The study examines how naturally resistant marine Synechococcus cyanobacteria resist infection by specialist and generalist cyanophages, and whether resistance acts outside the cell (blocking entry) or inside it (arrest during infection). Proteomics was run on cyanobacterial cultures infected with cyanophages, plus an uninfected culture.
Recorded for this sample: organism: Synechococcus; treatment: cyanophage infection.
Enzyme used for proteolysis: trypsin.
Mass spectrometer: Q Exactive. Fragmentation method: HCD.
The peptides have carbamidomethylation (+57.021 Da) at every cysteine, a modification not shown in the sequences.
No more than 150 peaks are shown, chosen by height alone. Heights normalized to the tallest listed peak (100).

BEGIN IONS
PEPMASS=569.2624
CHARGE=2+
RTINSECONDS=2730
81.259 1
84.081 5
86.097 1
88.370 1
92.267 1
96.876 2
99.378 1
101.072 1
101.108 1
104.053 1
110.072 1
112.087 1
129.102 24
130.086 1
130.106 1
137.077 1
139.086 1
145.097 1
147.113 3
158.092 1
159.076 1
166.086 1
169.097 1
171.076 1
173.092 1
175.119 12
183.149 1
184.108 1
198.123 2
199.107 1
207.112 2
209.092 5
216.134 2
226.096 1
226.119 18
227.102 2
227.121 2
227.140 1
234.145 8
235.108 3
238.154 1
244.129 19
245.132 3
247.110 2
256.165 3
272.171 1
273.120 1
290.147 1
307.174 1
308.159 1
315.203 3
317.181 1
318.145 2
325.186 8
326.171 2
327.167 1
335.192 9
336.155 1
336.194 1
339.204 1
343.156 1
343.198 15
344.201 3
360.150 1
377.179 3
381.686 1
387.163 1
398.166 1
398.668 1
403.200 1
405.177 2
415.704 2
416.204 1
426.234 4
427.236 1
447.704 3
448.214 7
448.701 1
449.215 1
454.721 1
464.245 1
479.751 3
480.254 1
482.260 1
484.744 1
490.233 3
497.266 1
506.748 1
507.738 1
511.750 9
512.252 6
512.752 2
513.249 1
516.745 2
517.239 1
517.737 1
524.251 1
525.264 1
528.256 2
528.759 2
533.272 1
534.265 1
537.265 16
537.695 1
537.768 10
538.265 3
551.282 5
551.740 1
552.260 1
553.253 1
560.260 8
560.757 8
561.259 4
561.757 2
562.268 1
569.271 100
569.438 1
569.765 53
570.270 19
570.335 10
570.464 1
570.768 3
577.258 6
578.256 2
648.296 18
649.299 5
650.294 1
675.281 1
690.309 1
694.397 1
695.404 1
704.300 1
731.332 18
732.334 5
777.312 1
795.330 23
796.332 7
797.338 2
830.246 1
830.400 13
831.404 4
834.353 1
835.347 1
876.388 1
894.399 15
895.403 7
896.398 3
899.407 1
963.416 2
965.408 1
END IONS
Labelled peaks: 175.119 y1 +R, 290.147 y2 +D, 377.179 y3 +S, 448.214 y4 +A, 577.258 y5 +E, 648.296 y6 +A, 795.330 y7 +M[+15.9949], 398.166 y7++, 894.399 y8 +V, 447.704 y8++, 511.750 y9++ +K, 244.129 b2 +DK, 343.198 b3 +V, 490.233 b4 +M[+15.9949], 690.309 b6 +AE, 963.416 b9 +ASD, 158.092 y1-NH3, 273.120 y2-NH3, 360.150 y3-NH3, 731.332 y7-CH4SO, 777.312 y7-H2O, 830.400 y8-CH4SO, 876.388 y8-H2O, 415.704 y8-CH4SO++, 479.751 y9-CH4SO++, 226.119 b2-H2O, 227.102 b2-NH3, 325.186 b3-H2O, 326.171 b3-NH3, 426.234 b4-CH4SO, 899.407 b9-CH4SO, 216.134 a2, 315.203 a3, 537.265 precursor-CH4SO++, 560.260 precursor-H2O++, 159.076 int. AS, 247.110 int. VM[+15.9949], 84.081 imm. K-NH3, 101.108 imm. K, 104.053 imm. M, 112.087 imm. R-NH3, 227.121 b2-H2O isotope, 245.132 b2 isotope, 344.201 b3 isotope, 398.668 y7++ isotope, 416.204 y8-CH4SO++ isotope, 427.236 b4-CH4SO isotope, 449.215 y4 isotope, 480.254 y9-CH4SO++ isotope, 512.252 y9++ isotope, 512.752 y9++ 2nd isotope, 513.249 y9++ 3rd isotope, 537.768 precursor-CH4SO++ isotope, 538.265 precursor-CH4SO++ 2nd isotope, 560.757 precursor-H2O++ isotope, 561.259 precursor-H2O++ 2nd isotope, 561.757 precursor-H2O++ 3rd isotope, 578.256 y5 isotope, 649.299 y6 isotope, 732.334 y7-CH4SO isotope, 796.332 y7 isotope, 797.338 y7 2nd isotope, 831.404 y8-CH4SO isotope, 895.403 y8 isotope
First choice: DKVM[+15.9949]AEASDR (0.99)
Modifications: oxidation on M4
Molecular formula: C44H76N14O19S
Theoretical neutral mass: 1136.5132 Da
Matched intensity: 52%
Cleavages seen: 9 of 9
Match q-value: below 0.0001
Measured neutral mass: 1136.510 Da
Order not fixed by the main ion series: none